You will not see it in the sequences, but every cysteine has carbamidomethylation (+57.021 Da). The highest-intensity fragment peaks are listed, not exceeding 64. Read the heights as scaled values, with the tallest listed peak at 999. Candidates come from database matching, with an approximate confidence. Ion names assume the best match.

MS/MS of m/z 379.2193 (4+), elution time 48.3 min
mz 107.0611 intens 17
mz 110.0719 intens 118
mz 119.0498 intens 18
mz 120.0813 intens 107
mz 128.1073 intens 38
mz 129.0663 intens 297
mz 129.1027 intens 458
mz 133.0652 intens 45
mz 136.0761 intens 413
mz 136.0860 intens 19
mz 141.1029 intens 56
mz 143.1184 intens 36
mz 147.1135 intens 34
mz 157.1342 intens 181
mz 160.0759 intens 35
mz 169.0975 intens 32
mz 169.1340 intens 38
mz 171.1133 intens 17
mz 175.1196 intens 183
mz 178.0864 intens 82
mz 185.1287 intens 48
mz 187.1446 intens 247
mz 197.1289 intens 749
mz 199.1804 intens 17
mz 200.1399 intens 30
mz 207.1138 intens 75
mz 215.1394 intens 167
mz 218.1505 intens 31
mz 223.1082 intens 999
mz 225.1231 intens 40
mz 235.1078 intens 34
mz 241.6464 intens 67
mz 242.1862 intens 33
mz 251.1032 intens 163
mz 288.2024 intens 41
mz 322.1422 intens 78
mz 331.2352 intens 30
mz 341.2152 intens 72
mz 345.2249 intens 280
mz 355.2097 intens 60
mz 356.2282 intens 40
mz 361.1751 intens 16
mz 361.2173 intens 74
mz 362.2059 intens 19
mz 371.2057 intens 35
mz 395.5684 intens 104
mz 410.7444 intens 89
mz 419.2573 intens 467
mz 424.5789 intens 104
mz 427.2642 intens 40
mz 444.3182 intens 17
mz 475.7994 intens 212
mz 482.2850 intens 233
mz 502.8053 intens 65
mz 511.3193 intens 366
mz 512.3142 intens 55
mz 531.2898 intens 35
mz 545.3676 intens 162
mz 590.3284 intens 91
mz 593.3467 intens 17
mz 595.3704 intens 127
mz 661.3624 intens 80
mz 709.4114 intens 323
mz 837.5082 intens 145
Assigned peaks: 175.1196 -> y1 +R; 288.2024 -> y2 +I; 345.2249 -> y3 +G; 482.2850 -> y4 +H; 241.6464 -> y4^2; 595.3704 -> y5 +I; 709.4114 -> y6 +N; 355.2097 -> y6^2; 837.5082 -> y7 +K; 419.2573 -> y7^2; 475.7994 -> y8^2 +I; 511.3193 -> y9^2 +A; 341.2152 -> y9^3; 395.5684 -> y10^3 +Y; 424.5789 -> y11^3 +S; 410.7444 -> y7-NH3^2; 502.8053 -> y9-NH3^2; 225.1231 -> b2-H2O; 661.3624 -> b12-H2O^2; 215.1394 -> a2; 143.1184 -> internal-GI-CO; 157.1342 -> internal-AI-CO; 171.1133 -> internal-GI; 185.1287 -> internal-AI; 207.1138 -> internal-YA-CO; 223.1082 -> internal-SY-CO; 235.1078 -> internal-YA; 242.1862 -> internal-IK; 251.1032 -> internal-SY; 322.1422 -> internal-SYA; 356.2282 -> internal-IKN; 427.2642 -> internal-AIKN; 110.0719 -> immonium H; 136.0761 -> immonium Y
Peptide: EISYAIKNIHGIR, probability 99%
Modifications: none; Formula: C68H112N20O19; Cleavages seen: 11 of 12; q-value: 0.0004; Observed mass: 1512.848 Da

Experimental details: Organisms in this study: Homo sapiens and Mus musculus. PSD fractionation (sucrose/Triton/deoxycholate) or antibody immunoprecipitation from cortex lysate; SDS-PAGE, gel slices trypsin-digested, peptides extracted, stage-tip desalting; nanoLC (EASY-nLC1200) on Q Exactive Plus Orbitrap. Recorded for this sample: material: cortex; genotype: wild type; treatment: immunoprecipitation with anti-CUL3; time: adult; extract: immunoprecipitate. Peptides were produced with trypsin as the protease. Fragmentation used: HCD.